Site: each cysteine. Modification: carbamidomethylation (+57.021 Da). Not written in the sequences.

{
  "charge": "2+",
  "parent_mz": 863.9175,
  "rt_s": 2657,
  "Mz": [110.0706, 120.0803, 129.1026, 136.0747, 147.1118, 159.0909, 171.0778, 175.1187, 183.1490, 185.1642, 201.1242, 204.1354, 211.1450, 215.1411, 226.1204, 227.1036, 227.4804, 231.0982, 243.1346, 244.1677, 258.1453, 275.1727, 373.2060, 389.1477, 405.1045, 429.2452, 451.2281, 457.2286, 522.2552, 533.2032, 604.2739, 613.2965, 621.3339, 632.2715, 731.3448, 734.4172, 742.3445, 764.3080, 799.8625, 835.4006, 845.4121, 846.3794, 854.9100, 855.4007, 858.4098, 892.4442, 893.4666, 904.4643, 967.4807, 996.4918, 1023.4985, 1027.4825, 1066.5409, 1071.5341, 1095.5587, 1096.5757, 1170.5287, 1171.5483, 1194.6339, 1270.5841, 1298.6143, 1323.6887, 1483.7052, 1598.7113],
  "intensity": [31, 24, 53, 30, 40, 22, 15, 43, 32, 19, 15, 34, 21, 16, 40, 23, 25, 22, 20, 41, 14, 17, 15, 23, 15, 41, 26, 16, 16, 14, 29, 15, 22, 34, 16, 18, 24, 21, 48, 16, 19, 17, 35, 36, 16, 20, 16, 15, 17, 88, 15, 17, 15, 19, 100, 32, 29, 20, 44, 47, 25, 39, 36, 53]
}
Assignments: nothing assigned
Proposed sequence: none found

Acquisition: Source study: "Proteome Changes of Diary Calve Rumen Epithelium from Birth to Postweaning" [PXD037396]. The analysed material came from Bos taurus. Conditions of this sample: strain: Holstein; material: rumen epithelium. Protease used: trypsin. MS2 spectra: HCD, acquired on Q Exactive HF.